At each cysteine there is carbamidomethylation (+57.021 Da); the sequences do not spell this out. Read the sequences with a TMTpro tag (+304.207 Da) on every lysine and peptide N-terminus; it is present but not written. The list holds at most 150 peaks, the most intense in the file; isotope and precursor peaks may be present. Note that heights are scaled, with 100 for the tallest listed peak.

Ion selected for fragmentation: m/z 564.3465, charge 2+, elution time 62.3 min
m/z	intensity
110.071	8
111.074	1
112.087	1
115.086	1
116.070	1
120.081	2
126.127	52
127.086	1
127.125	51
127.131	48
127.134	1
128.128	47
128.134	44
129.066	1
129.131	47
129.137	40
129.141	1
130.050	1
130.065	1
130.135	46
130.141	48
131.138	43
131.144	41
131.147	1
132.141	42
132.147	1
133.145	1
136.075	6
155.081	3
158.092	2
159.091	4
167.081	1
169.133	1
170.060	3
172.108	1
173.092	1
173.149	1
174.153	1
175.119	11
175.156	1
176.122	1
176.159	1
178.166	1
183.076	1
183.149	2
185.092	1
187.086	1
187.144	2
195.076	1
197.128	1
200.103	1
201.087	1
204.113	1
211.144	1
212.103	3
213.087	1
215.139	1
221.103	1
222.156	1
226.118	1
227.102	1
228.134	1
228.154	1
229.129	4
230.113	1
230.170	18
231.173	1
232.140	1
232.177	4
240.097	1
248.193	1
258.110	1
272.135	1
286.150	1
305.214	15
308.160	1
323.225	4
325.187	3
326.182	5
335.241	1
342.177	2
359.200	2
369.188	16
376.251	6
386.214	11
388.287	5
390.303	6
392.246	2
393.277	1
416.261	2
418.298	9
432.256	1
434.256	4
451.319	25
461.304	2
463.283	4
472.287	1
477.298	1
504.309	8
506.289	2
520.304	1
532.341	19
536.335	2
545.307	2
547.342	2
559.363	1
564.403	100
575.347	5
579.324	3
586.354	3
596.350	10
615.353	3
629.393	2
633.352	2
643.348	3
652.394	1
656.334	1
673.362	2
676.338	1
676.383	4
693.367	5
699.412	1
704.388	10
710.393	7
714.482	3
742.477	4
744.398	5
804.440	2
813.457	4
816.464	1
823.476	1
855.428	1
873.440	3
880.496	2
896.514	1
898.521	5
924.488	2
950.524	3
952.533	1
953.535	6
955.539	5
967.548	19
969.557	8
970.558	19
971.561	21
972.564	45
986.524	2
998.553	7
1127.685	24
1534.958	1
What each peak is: y1 +R 175.119, y2 +G 232.140, y4 +PG 386.214, y6 +PL 596.350, y7 +N 710.393, b1 +I 418.298, b2 +N 532.341, b3 +P 629.393, b4 +L 742.477, y1-NH3 158.092, y3-NH3 272.135, y4-NH3 369.188, y6-NH3 579.324, y7-NH3 693.367, a1 390.303, a4 714.482, parent 1127.685, PGG internal 212.103, NPL internal 325.187, imm. R-NH3 112.087, tag ion 305.214, tag reporter 126.127, tag reporter 127.125, tag reporter 127.131, tag reporter 127.134, tag reporter 128.128, tag reporter 128.134, tag reporter 129.131, tag reporter 129.137, tag reporter 129.141, tag reporter 130.135, tag reporter 130.141, tag reporter 131.138, tag reporter 131.144, tag reporter 131.147, tag reporter 132.141, tag reporter 132.147, tag reporter 133.145, y1 M+1 176.122
Assignment: INPLPGGR (confident)
Mods: only the fixed ones | Molecular formula: C44[13C]7H87N13[15N]2O13 | Calculated mass: 1126.6783 Da | Error: +0.1 ppm | Intensity explained: 60% | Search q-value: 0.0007 | Source protein: Cell cycle and apoptosis regulator protein 2 (Ccar2, Q8VDP4) | Species: Mus musculus | Neutral mass: 1126.678 Da
Looks chimeric with: AQAELEAQELQR, 3+, precursor 563.97. Ions: y3 416.261, b2 504.309, y4 545.307, b3 575.347, y5 673.362, b4 704.388, y6 744.398, y7 873.440, y8 986.524

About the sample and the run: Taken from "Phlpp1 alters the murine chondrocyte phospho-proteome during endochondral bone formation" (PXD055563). Sample source (organism): Mus musculus. Conditions of this sample: material: chondrocytes; extract: total protein (unenriched); fraction: 10. The digestion used trypsin. Recorded on Orbitrap Fusion Lumos.